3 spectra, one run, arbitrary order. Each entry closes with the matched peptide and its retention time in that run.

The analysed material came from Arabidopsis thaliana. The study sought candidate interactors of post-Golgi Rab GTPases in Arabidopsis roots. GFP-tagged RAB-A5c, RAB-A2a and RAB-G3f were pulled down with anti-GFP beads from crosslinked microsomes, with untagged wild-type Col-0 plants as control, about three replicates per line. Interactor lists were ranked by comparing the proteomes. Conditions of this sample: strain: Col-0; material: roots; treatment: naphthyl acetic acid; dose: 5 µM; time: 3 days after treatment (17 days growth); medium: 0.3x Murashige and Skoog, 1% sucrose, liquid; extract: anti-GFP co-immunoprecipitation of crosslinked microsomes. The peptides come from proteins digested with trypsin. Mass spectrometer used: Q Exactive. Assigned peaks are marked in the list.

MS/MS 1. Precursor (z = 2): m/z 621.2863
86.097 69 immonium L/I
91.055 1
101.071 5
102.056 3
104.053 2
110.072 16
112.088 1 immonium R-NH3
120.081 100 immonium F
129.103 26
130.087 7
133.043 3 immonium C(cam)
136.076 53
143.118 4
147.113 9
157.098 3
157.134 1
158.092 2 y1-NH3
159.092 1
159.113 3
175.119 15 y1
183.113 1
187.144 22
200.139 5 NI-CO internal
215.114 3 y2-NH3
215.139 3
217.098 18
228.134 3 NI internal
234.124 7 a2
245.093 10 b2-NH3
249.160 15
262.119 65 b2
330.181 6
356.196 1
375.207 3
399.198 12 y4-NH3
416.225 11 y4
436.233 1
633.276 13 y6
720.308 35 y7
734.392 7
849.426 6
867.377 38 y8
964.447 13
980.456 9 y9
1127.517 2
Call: FNIFSGC(+57.02)PSGR (90%)
Eluted at 51.6 min

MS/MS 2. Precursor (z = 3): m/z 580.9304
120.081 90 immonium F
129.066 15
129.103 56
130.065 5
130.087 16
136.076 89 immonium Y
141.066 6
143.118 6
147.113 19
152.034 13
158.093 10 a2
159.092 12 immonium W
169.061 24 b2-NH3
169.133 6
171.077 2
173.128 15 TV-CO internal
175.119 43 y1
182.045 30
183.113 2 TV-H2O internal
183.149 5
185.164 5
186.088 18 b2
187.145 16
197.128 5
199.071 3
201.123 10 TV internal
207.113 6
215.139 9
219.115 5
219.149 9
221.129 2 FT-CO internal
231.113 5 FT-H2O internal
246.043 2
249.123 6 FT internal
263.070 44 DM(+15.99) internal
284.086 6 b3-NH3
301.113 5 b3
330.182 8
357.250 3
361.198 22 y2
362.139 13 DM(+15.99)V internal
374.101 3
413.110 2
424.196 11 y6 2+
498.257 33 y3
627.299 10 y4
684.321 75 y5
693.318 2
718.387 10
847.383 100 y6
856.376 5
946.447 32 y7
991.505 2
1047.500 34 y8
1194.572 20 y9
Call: GQDM(+15.99)VFTVYGEHWR (99%)
Eluted at 56.4 min

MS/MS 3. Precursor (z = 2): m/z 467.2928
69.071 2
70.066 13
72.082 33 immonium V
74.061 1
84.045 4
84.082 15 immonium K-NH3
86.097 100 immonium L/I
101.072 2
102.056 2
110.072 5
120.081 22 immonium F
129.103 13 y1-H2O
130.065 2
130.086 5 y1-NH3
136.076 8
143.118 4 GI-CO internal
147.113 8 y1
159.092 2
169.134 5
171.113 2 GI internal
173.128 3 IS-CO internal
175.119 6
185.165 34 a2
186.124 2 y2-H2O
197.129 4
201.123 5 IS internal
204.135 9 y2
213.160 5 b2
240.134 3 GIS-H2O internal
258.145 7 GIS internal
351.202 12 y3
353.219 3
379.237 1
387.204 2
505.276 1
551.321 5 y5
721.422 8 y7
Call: LVGISLFGK (99%)
Eluted at 63.0 min